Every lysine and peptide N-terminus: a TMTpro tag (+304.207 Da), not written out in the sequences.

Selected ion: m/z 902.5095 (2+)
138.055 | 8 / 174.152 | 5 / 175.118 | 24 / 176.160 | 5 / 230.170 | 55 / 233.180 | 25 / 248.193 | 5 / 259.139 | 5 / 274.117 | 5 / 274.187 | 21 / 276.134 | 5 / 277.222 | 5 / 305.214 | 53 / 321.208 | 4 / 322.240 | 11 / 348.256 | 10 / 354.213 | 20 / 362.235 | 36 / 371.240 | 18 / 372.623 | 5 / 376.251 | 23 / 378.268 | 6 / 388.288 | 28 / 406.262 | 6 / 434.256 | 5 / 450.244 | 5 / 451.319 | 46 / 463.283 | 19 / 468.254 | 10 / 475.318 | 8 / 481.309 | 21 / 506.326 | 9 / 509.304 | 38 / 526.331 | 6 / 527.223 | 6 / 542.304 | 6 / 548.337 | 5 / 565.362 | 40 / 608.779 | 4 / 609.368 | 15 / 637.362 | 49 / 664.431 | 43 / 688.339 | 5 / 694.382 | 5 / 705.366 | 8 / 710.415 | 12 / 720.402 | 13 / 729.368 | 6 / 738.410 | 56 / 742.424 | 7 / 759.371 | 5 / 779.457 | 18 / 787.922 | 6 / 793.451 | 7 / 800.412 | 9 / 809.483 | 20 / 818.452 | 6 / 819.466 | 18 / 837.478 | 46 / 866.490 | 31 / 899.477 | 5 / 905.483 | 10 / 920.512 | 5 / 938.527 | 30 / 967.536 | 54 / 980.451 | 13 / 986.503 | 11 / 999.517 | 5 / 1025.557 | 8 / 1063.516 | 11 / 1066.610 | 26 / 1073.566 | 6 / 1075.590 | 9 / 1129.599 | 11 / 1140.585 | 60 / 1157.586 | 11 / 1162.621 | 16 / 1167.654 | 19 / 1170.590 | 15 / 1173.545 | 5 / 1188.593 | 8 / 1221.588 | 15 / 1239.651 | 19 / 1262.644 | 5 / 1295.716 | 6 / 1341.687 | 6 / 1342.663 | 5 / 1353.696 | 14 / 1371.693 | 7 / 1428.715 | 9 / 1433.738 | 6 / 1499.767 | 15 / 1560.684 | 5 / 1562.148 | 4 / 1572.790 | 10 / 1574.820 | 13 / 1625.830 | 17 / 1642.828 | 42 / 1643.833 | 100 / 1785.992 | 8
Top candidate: GFQTVTSDVNK (99%)
Molecular formula: C67[13C]14H132N16[15N]4O25 | Intensity explained: 49% | Backbone bonds with an ion: 10 of 10 | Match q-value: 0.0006 | Protein match: Serpin B5 (Serpinb5, P70124) | Protein positions: 69-79 | Taxon: Mus musculus | Peptide ends: one end was not made by the enzyme | Order not shown by the fragments: none
Fragment matches:
- 276.134: internal-FQ
- 305.214: whole tag
- 362.235: b(1)+
- 451.319: y(1)+
- 481.309: a(2)+
- 509.304: b(2)+
- 548.337: y(2)-NH3+
- 565.362: y(2)+
- 609.368: a(3)+
- 637.362: b(3)+
- 664.431: y(3)+
- 710.415: a(4)+
- 720.402: b(4)-H2O+
- 738.410: b(4)+
- 779.457: y(4)+
- 809.483: a(5)+
- 819.466: b(5)-H2O+
- 837.478: b(5)+
- 866.490: y(5)+
- 920.512: b(6)-H2O+
- 938.527: b(6)+
- 967.536: y(6)+
- 1025.557: b(7)+
- 1066.610: y(7)+
- 1140.585: b(8)+
- 1167.654: y(8)+
- 1239.651: b(9)+
- 1295.716: y(9)+
- 1353.696: b(10)+

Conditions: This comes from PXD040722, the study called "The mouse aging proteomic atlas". The origin of the sample is Mus musculus. Experimental condition: strain: C57BL/6J; genotype: wild type; mixed in run: ages 6, 15, 24 and 30 months. Proteins were digested with trypsin. What were the spectra measured on? Orbitrap Fusion Lumos.